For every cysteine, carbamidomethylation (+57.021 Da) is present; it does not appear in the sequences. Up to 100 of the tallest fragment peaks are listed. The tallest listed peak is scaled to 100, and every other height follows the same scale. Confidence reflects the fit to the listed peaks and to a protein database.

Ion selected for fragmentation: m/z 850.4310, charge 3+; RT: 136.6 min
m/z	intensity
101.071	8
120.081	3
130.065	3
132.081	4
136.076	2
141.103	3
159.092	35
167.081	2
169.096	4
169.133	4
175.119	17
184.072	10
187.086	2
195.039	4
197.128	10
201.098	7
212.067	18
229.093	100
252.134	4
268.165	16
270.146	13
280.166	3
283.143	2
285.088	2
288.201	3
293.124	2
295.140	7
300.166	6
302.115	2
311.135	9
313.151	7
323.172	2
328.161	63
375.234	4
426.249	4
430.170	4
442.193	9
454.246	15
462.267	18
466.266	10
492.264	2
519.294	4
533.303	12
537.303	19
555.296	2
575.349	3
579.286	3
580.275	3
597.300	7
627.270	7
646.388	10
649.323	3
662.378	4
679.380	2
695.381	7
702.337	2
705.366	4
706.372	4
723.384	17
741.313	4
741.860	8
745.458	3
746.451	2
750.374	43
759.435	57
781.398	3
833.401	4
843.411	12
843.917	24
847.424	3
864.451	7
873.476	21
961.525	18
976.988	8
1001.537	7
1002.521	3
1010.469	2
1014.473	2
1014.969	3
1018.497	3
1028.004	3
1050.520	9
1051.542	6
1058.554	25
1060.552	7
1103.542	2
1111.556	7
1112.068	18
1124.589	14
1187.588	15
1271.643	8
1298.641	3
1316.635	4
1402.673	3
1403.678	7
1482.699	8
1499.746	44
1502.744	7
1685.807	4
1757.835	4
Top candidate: NNVPATPVAWPSQEGQNPSLSSIR, 99%
Mods: none | Chemical formula: C110H173N33O37 | Calculated mass: 2548.2670 Da | Share of listed intensity explained: 76% | Protein's organism: Homo sapiens
What each peak is: 101.071: imm(Q); 141.103: internal PA-CO; 159.092: imm(W); 169.096: internal PA; 169.133: internal VP-CO; 175.119: y1+; 197.128: internal VP; 201.098: a2+; 212.067: b2-NH3+; 229.093: b2+; 252.134: internal PAT-H2O; 268.165: internal VPA; 270.146: internal PAT; 288.201: y2+; 295.140: internal PSQ-H2O; 300.166: a3+; 311.135: b3-NH3+; 313.151: internal PSQ; 328.161: b3+; 375.234: y3+; 442.193: internal PSQE; 454.246: internal PVAW; 462.267: y4+; 466.266: internal PATPV; 492.264: y9-H2O++; 537.303: internal PATPVA; 575.349: y5+; 579.286: b6-H2O+; 580.275: b6-NH3+; 597.300: b6+; 627.270: internal PSQEGQ; 649.323: y12-H2O++; 662.378: y6+; 741.860: y14-NH3++; 750.374: y14++; 759.435: y7+; 843.411: y15++; 843.917: y15++ iso1; 847.424: b9-NH3+; 864.451: b9+; 873.476: y8+; 976.988: y18++; 1001.537: y9+; 1018.497: y19-H2O++; 1050.520: b10+; 1058.554: y10+; 1111.556: y21++; 1187.588: y11+; 1298.641: y12-NH3+; 1402.673: y13+; 1482.699: y14-NH3+; 1499.746: y14+; 1685.807: y15+

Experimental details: The biological source of the sample is Homo sapiens. Fragment ions were generated by HCD.